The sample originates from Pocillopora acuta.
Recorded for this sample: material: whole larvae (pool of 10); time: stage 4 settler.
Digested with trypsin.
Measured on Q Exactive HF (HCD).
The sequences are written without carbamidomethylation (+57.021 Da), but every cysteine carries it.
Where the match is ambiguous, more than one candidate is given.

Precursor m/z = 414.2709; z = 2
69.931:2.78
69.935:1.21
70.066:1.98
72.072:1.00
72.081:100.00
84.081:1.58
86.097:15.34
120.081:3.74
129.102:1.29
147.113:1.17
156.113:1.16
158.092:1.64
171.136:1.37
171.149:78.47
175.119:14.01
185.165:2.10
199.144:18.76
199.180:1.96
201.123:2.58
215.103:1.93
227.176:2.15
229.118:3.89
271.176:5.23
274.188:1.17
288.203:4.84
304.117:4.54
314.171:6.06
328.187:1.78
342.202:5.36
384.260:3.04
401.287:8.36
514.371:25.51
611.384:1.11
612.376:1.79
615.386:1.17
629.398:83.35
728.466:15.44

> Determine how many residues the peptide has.
7 residues in total.

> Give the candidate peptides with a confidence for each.
VVDLLLR (99%)

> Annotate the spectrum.
72.081: imm(V), 86.097: imm(L/I), 158.092: y1-17, 171.149: a2, 175.119: y1, 199.144: b2, 199.180: internal-LL-28, 201.123: internal-DL-28, 215.103: internal-VD, 227.176: internal-LL, 229.118: internal-DL, 271.176: y2-17, 288.203: y2, 314.171: b3, 328.187: internal-VDL, 342.202: internal-DLL, 384.260: y3-17, 401.287: y3, 514.371: y4, 611.384: y5-18, 612.376: y5-17, 629.398: y5, 728.466: y6

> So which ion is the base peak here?
Peak at m/z 72.081, assigned imm(V): the immonium ion of valine.

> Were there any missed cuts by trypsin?
No.

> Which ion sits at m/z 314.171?
The ion at m/z 314.171 is b3, corresponding to the first 3 residues (VVD), charge 1+.